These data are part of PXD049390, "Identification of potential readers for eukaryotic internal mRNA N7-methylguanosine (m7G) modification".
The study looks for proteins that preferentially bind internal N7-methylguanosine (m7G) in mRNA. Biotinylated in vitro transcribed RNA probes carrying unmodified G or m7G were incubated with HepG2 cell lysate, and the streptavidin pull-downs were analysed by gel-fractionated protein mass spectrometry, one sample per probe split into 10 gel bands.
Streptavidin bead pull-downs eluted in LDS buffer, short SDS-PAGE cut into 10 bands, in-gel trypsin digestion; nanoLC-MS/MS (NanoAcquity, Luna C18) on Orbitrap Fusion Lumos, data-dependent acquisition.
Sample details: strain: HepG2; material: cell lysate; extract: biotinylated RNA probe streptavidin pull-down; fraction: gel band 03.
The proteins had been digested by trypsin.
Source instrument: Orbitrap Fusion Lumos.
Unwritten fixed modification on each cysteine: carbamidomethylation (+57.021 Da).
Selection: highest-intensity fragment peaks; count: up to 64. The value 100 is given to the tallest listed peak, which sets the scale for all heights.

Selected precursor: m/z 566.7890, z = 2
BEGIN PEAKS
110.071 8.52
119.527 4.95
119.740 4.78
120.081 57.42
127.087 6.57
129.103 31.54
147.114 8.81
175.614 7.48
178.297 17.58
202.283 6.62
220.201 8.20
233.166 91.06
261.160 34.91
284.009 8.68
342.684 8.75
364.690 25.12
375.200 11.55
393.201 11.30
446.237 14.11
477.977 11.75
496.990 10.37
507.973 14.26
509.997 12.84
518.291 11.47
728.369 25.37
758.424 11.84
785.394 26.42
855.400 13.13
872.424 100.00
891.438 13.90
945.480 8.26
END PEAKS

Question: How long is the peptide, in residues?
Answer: Number of residues: 11.

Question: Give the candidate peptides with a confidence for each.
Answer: LFSGPNAANNK 0.99

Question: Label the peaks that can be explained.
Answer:
b9: 872.424
a2: 233.166
immonium F: 120.081
b2: 261.160
y1-H2O: 129.103
y8: 785.394
y7: 728.369
y7^2: 364.690
y4: 446.237
b9-NH3: 855.400
y3: 375.200
y8^2: 393.201
y1: 147.114

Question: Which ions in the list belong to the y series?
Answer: y1, y3, y4, y7 and y8.

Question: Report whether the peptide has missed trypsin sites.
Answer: None were missed.

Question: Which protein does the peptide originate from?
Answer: Spermatid perinuclear RNA-binding protein (STRBP, Q96SI9), residues 574 to 584.

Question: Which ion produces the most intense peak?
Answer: m/z 872.424 = b9; the first 9 residues (LFSGPNAAN), charge 1+.